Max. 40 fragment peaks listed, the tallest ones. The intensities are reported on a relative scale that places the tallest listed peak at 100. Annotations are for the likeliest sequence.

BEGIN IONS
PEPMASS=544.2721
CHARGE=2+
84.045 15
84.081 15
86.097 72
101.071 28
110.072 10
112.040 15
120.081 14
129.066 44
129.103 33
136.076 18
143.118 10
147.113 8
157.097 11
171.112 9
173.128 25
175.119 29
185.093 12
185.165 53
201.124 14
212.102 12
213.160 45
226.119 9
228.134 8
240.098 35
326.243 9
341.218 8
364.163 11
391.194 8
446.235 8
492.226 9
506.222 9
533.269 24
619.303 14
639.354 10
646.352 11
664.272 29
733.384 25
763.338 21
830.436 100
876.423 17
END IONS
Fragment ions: 175.12 y1 +R | 446.24 y4 +AAE | 533.27 y5 +S | 646.35 y6 +L | 733.38 y7 +S | 830.44 y8 +P | 240.10 b2-H2O | 84.05 immonium E-H2O | 86.10 immonium L/I | 101.07 immonium Q
Call: [+42.0106]-SQPSLSAAER, 99%
PTMs: acetylation on the N-terminus; Theoretical neutral mass: 1086.5306 Da; Explained intensity: 41%; Backbone bonds with an ion: 6 of 9; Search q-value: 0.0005; Order not fixed by the main ion series: S1-Q2, A7-E9

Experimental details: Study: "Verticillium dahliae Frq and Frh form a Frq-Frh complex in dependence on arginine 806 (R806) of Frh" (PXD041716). Organism(s): Verticillium dahliae JR2. Experimental condition: strain: JR2; material: mycelium; medium: simulated xylem medium; time: 2 days; extract: GFP pull-down eluate. The digesting enzyme was trypsin. Run on Q Exactive HF. The software merged each recognised isotope cluster into one peak at charge 1.